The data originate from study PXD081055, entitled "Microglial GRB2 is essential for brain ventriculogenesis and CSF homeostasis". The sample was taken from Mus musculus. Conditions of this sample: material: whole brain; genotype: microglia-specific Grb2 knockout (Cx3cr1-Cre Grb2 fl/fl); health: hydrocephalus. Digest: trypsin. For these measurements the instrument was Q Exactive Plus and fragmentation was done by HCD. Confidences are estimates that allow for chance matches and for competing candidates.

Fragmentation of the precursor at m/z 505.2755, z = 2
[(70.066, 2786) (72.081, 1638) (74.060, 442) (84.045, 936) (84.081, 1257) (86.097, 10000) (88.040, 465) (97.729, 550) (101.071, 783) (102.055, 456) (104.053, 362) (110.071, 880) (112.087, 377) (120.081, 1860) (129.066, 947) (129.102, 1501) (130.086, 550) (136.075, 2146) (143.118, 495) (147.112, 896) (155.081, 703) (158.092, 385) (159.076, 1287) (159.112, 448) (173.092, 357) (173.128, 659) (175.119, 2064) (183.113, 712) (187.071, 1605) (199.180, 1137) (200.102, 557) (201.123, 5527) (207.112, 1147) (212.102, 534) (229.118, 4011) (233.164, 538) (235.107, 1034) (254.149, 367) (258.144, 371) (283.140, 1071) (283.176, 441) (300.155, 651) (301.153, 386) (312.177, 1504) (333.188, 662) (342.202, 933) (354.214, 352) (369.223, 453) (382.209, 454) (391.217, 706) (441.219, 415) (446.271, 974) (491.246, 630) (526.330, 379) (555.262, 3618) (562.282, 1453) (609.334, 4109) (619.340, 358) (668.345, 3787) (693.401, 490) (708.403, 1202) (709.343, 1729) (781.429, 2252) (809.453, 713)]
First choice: DLLINEHR
Match confidence: medium
Alternative assignments: VEILNEHR, very low
Different peptides fit this precursor.
Fragment ions (top candidate): imm(E-H2O) 84.045 | imm(L/I) 86.097 | a1 88.040 | imm(E) 102.055 | imm(H) 110.071 | imm(R-NH3) 112.087 | y1-NH3 158.092 | y1 175.119 | a2 201.123 | b2 229.118 | y2 312.177 | b3 342.202 | y6-H2O^2 382.209 | y6^2 391.217 | y3 441.219 | y4 555.262 | y5 668.345 | y6 781.429